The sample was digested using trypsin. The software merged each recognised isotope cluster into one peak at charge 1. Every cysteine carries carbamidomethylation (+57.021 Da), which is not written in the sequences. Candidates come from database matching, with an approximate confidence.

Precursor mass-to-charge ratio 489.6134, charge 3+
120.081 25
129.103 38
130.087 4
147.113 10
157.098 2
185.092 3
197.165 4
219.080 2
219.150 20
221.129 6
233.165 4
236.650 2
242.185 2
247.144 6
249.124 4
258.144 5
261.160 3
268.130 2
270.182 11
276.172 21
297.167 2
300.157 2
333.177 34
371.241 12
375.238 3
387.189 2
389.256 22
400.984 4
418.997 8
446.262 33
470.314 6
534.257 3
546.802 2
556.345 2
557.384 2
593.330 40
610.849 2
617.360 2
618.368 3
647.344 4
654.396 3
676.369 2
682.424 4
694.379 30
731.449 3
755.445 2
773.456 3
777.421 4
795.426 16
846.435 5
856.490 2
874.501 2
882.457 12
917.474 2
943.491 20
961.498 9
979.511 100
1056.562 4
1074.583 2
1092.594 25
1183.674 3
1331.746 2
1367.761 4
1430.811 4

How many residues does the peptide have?
Length: 13 residues.

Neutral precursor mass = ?
Neutral mass: 1465.818 Da; formula: (m/z − 1.00728) × 3.

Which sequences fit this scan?
VFKLPSTTFIGEK
Probability correct: 0.99

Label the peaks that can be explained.
* 120.081 = immonium F
* 129.103 = y1-18
* 130.087 = y1-17
* 147.113 = y1
* 157.098 = internal PS-28
* 185.092 = internal PS
* 219.150 = a2
* 221.129 = internal TF-28
* 233.165 = internal FI-28
* 242.185 = internal KL
* 247.144 = b2
* 249.124 = internal TF
* 258.144 = y2-18
* 261.160 = internal FI
* 276.172 = internal FK
* 297.167 = y5^2
* 300.157 = internal IGE
* 333.177 = y3
* 375.238 = b3
* 387.189 = internal PSTT
* 389.256 = internal FKL
* 446.262 = y4
* 470.314 = b4-18
* 534.257 = internal PSTTF
* 546.802 = y10^2
* 593.330 = y5
* 610.849 = y11^2
* 647.344 = internal PSTTFI
* 654.396 = b6-18
* 676.369 = y6-18
* 694.379 = y6
* 755.445 = b7-18
* 773.456 = b7
* 777.421 = y7-18
* 795.426 = y7
* 856.490 = b8-18
* 874.501 = b8
* 882.457 = y8
* 961.498 = y9-18
* 979.511 = y9
* 1074.583 = y10-18
* 1092.594 = y10
* 1367.761 = y12

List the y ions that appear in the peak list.
y1, y3, y4, y5, y6, y7, y8, y9, y10, y11 and y12.

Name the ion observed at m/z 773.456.
m/z 773.456 is assigned as b7, that is, the first 7 residues (VFKLPST), charge 1+.

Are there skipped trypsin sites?
Yes: after K3 (1 in all).